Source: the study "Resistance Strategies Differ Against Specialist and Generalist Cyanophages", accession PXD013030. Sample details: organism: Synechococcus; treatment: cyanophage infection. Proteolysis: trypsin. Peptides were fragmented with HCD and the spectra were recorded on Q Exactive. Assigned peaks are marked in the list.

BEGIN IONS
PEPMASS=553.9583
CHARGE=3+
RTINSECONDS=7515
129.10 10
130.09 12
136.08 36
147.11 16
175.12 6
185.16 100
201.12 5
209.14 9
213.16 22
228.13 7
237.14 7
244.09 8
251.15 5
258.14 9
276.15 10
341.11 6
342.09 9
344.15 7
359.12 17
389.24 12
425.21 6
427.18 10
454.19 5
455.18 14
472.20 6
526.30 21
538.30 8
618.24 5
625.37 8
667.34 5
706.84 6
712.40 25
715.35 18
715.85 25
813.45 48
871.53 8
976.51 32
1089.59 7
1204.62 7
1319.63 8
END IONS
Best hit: no peptide assigned
Measured neutral mass: 1658.853 Da